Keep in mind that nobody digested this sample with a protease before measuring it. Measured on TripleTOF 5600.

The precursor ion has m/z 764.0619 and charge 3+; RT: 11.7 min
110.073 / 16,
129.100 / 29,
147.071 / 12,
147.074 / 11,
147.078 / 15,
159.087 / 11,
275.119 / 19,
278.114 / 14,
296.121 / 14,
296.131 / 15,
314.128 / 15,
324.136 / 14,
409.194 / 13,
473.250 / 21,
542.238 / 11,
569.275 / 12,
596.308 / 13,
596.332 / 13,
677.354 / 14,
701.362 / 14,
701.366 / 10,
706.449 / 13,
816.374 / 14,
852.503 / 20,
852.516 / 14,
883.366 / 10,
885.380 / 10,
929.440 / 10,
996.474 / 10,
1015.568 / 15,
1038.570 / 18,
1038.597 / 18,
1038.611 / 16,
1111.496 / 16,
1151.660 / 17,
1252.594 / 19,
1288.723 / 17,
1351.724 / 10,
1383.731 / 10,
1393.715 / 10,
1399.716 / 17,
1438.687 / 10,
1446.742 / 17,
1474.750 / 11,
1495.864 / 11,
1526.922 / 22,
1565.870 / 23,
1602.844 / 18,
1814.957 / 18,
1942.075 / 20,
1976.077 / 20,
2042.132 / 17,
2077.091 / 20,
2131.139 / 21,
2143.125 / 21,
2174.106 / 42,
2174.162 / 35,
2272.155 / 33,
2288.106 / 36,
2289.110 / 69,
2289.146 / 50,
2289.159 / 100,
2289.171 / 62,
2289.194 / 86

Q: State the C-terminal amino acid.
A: The residue is glutamine (Q).

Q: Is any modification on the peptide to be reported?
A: Modifications to report: none.

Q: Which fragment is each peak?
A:
* 110.073 = imm. H
* 147.078 = y1
* 296.121 = b3-H2O
* 314.128 = b3
* 542.238 = b5
* 596.308 = y5
* 816.374 = b7
* 852.503 = y7
* 1038.570 = y8
* 1151.660 = y9
* 1252.594 = b10
* 1288.723 = y10
* 1438.687 = b11

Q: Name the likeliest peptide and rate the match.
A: DPTLDHHWHLWKKTYGKQ
Match confidence: 99%
Next best: none close

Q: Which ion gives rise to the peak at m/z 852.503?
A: Ion: y7. m/z: 852.503. Corresponds to the last 7 residues (KKTYGKQ), charge 1+.

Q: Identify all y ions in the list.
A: y1, y5, y7, y8, y9 and y10.

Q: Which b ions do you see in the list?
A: b3, b5, b7, b10 and b11.

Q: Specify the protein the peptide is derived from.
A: Cathepsin S (CTSS, P25774), residues 21 to 38.